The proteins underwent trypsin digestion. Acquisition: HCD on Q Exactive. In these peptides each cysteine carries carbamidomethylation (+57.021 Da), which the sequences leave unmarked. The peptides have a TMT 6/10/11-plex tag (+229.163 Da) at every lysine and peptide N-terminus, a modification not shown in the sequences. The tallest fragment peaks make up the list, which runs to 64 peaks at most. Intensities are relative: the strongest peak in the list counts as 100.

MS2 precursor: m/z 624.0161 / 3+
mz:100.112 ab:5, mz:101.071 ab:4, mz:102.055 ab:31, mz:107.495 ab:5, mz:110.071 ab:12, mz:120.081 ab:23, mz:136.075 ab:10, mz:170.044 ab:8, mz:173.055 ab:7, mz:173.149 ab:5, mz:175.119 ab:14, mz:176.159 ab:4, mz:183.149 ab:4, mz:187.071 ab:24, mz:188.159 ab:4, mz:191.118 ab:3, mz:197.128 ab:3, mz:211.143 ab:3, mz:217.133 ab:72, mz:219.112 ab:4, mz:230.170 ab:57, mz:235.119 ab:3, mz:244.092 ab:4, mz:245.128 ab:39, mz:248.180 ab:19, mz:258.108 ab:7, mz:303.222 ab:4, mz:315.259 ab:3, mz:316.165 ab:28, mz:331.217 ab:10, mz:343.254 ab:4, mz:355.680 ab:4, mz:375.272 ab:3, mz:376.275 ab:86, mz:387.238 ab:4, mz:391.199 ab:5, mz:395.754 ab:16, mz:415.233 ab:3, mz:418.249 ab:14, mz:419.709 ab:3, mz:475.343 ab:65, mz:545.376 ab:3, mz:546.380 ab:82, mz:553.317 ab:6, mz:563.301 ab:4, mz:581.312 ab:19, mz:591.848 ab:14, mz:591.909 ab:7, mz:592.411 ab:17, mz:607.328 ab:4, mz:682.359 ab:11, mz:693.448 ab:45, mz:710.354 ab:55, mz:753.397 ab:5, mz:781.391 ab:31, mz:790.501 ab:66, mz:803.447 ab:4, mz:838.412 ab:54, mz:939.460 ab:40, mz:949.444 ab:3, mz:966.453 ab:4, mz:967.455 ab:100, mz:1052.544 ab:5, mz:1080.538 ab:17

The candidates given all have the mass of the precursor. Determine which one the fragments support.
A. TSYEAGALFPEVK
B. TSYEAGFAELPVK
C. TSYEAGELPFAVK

C, sequence TSYEAGELPFAVK.

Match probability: 0.99
Peak labels:
ion	m/z
y1 +K	376.275
y2 +V	475.343
y3 +A	546.380
y4 +F	693.448
y5 +P	790.501
y5(2+)	395.754
b1 +T	331.217
b2 +S	418.249
b3 +Y	581.312
b4 +E	710.354
b5 +A	781.391
b6 +G	838.412
b7 +E	967.455
b8 +L	1080.538
y5-NH3(2+)	387.238
b3-H2O	563.301
b7-H2O	949.444
a1	303.222
a3	553.317
a4	682.359
a5	753.397
a7	939.460
a8	1052.544
internal LP-CO	183.149
internal GE	187.071
internal FA-CO	191.118
internal LP	211.143
internal PF-CO	217.133
internal FA	219.112
internal PF	245.128
internal EAG	258.108
internal PFA	316.165
internal PFAV	415.233
imm(E)	102.055
imm(F)	120.081
imm(Y)	136.075
whole tag	230.170